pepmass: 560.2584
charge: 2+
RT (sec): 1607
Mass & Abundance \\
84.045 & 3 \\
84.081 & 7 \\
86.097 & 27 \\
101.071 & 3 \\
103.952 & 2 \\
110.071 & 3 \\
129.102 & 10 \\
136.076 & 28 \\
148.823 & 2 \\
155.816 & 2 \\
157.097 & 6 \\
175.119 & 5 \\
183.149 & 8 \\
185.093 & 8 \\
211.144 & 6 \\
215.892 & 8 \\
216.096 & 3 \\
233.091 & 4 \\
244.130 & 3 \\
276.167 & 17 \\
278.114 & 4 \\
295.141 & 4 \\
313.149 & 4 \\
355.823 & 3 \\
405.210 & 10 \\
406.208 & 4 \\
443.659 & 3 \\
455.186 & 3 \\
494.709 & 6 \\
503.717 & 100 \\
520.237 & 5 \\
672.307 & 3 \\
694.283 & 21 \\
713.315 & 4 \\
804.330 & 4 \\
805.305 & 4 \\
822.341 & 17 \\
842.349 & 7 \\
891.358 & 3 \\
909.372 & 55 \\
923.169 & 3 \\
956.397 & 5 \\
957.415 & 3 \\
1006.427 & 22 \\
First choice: IPSQC[Propionamide]DETR
Reliability: 90%
Modifications: propionamide on C5
Chemical formula: C44H74N14O18S
Monoisotopic mass: 1118.5026 Da
Error: -0.3 ppm
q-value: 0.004
From protein: Alpha-glucosidase (PBR_1636, D8DVM9)
Protein positions: 556-564
Protein's organism: Segatella baroniae
Peak assignments: 175.119 = y1, 276.167 = y2, 405.210 = y3, 520.237 = y4, 694.283 = y5, 822.341 = y6, 909.372 = y7, 455.186 = y7++, 1006.427 = y8, 503.717 = y8++, 211.144 = b2, 804.330 = y6-H2O, 891.358 = y7-H2O, 494.709 = y8-H2O++, 183.149 = a2, 157.097 = int PS-CO, 185.093 = int PS, 216.096 = int SQ, 295.141 = int PSQ-H2O, 313.149 = int PSQ, 84.045 = imm. E-H2O, 86.097 = imm. L/I, 101.071 = imm. Q

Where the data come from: The sample was prepared from Segatella baroniae B14. Experimental condition: strain: B14; material: cells; medium: M2-B. Peptides were generated by digestion with trypsin. Spectra from Q Exactive HF, fragmentation method HCD.